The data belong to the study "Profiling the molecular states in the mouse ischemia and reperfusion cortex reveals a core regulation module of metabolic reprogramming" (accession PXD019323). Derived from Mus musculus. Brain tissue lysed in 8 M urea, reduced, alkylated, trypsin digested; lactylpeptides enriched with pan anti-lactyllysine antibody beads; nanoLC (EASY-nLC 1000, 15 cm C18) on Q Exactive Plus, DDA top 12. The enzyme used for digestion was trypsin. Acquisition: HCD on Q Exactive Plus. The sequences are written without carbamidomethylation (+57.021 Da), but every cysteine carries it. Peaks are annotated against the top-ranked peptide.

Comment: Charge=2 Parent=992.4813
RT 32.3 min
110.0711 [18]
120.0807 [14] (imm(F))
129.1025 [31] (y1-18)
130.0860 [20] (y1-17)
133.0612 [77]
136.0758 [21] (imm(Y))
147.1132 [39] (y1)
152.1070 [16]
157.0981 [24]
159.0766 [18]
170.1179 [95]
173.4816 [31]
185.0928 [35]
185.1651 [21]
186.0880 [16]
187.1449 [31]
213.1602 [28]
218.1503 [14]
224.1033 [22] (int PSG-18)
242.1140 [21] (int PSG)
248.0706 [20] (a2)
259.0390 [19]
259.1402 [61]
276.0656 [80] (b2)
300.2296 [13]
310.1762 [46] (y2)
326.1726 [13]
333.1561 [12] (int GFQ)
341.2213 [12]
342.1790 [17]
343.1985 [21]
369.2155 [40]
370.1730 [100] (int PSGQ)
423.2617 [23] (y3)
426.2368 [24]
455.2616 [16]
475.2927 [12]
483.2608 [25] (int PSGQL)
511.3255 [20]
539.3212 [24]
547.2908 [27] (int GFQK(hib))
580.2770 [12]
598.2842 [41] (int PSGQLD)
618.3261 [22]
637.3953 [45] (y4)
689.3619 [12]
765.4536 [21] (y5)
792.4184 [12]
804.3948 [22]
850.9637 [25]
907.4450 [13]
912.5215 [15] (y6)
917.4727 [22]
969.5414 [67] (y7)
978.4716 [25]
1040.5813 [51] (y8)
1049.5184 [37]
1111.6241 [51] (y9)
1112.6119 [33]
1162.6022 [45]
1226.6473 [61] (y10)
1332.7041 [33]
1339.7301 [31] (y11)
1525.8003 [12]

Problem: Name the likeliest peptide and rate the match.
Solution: DCPSGQLDAAGFQK(hib)IYK - good

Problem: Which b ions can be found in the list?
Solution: b2.

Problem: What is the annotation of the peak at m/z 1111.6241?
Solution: The ion observed at m/z 1111.6241 is y9. It represents the last 9 residues (AAGFQKIYK), charge 1+.